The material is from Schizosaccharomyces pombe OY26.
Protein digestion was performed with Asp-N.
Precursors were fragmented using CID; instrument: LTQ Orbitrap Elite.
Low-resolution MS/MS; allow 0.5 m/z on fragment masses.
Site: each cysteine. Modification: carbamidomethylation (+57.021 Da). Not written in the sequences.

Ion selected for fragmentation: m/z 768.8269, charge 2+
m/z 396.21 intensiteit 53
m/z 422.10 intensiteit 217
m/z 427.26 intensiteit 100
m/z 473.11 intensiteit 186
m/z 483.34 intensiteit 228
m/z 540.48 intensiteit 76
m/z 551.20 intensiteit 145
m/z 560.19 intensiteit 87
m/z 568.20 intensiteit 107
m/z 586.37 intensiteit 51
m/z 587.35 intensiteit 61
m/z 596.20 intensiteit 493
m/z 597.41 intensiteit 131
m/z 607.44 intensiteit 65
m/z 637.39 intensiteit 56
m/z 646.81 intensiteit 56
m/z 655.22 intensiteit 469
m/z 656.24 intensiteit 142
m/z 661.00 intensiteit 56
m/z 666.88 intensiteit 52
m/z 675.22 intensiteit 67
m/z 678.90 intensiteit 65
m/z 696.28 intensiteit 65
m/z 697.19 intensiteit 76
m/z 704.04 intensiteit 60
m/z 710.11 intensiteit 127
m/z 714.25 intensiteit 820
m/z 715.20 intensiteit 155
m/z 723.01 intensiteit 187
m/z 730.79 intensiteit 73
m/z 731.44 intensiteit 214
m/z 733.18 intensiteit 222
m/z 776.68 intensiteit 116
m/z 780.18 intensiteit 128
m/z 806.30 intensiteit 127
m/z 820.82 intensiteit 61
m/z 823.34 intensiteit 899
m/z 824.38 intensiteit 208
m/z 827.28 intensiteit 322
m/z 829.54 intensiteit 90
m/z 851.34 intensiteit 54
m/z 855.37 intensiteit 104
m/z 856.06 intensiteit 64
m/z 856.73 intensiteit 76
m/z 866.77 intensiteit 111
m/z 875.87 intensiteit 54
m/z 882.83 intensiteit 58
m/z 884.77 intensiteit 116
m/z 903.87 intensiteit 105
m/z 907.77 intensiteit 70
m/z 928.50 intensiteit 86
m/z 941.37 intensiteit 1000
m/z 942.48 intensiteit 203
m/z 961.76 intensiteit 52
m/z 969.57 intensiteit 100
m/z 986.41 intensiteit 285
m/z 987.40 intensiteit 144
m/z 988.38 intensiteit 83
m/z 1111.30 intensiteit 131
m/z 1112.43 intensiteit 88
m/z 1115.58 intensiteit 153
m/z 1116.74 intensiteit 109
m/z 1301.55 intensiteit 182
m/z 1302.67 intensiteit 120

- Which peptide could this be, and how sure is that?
  - DFYGINIYEWCG (prob. 99%)

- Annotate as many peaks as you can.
  422.10 (y3), 551.20 (y4), 714.25 (y5), 827.28 (y6), 941.37 (y7), 1111.30 (y9), 596.20 (b5), 823.34 (b7), 986.41 (b8), 1115.58 (b9), 1301.55 (b10), 696.28 (y5-H2O), 697.19 (y5-NH3), 806.30 (b7-NH3), 568.20 (a5), 715.20 (y5 isotope), 824.38 (b7 isotope), 942.48 (y7 isotope), 987.40 (b8 isotope), 1112.43 (y9 isotope), 1116.74 (b9 isotope), 1302.67 (b10 isotope)

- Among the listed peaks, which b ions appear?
  b5, b7, b8, b9 and b10.